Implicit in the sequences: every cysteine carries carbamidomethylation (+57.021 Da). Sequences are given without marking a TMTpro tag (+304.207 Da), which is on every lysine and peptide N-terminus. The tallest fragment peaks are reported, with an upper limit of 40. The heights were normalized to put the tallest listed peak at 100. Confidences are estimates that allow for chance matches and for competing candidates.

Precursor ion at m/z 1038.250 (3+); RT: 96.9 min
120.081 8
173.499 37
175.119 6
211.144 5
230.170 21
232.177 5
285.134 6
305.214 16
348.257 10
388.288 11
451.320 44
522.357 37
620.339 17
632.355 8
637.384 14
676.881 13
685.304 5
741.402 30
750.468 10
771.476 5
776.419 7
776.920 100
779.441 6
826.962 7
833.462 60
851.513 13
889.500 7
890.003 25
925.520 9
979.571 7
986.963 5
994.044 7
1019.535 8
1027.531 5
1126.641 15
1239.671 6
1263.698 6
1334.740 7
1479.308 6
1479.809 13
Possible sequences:
1) KEEEDLEALIAHFQTLDAK (confidence 99%)
Elemental formula: C121[13C]21H229N27[15N]6O43 | Calculated mass: 3111.7274 Da | Matched intensity: 73% | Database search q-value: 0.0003 | Species: Rattus norvegicus | Observed mass: 3111.728 Da
Identified fragments: 120.081 = Imm-F, 285.134 = HF internal, 305.214 = intact tag, 451.320 = y1, 522.357 = y2, 620.339 = b5^2, 632.355 = y8^2, 637.384 = y3, 676.881 = b6^2, 741.402 = b7^2, 750.468 = y4, 776.920 = b8^2, 833.462 = b9^2, 851.513 = y5, 890.003 = b10^2, 925.520 = b11^2, 979.571 = y6, 994.044 = b12^2, 1126.641 = y7, 1239.671 = b5, 1263.698 = y8, 1334.740 = y9

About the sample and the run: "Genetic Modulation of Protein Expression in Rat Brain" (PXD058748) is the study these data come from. This sample is of Rattus norvegicus origin. Recorded for this sample: material: whole brain. Proteolysis: trypsin. Spectra were acquired by HCD fragmentation; the instrument was Orbitrap Fusion.